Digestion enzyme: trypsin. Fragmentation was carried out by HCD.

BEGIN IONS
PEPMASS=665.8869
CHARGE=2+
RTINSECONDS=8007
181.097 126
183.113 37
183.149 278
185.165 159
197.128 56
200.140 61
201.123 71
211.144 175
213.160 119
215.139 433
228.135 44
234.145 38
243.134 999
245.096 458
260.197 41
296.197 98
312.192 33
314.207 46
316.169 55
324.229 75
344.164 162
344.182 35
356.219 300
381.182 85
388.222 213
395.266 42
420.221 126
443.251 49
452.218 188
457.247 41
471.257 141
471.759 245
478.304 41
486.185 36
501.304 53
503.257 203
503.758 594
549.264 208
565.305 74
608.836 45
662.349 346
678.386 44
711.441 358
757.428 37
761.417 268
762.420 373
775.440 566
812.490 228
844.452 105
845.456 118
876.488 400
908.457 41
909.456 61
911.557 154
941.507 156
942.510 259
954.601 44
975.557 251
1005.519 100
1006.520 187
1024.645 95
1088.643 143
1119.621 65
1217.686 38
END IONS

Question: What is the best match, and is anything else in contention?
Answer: IEIVTPLIAM[Oxidation]SK (prob. 0.99)

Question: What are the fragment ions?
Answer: 234.145 is y2 +SK | 381.182 is y3 +M[Oxidation] | 452.218 is y4 +A | 565.305 is y5 +I | 678.386 is y6 +L | 775.440 is y7 +P | 388.222 is y7++ | 876.488 is y8 +T | 975.557 is y9 +V | 1088.643 is y10 +I | 1217.686 is y11 +E | 243.134 is b2 +IE | 356.219 is b3 +I | 501.304 is y5-CH4SO | 711.441 is y7-CH4SO | 757.428 is y7-H2O | 812.490 is y8-CH4SO | 911.557 is y9-CH4SO | 1024.645 is y10-CH4SO | 215.139 is a2 | 296.197 is internal IVT-H2O | 312.192 is internal TPL | 314.207 is internal IVT | 324.229 is internal PLI | 395.266 is internal PLIA | 443.251 is internal EIVT

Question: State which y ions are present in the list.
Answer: y2, y3, y4, y5, y6, y7, y8, y9, y10 and y11.